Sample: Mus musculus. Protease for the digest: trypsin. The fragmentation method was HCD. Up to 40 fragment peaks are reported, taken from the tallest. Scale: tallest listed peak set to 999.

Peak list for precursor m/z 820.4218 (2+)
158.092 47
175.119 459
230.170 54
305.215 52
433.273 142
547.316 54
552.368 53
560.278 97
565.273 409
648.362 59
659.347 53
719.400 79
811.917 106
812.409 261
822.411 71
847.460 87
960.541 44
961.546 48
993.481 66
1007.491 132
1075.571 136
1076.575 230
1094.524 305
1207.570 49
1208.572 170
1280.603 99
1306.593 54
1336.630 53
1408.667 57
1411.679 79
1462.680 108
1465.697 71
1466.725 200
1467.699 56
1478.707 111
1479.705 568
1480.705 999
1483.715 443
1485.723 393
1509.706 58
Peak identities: 175.119 (y1 +R), 565.273 (y4 +QFD), 1207.570 (y10), 433.273 (b1 +[TMTpro]-Q), 547.316 (b2 +N), 648.362 (b3 +T), 719.400 (b4 +A), 847.460 (b5 +Q), 960.541 (b6 +L), 1075.571 (b7 +D), 158.092 (y1-NH3), 305.215 (intact tag), 961.546 (b6 M+1)
Peptide: [TMTpro]-QNTAQLDQFDR
Estimated confidence: 99%
Mods: a TMTpro tag on the N-terminus; Theoretical neutral mass: 1638.8286 Da; Precursor mass error: +0.2 ppm; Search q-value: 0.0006; From protein: cAMP-dependent protein kinase catalytic subunit alpha (Prkaca, P05132); Residues: 36-46; Taxon: Mus musculus; Residues whose order the peaks leave open: Q8-D10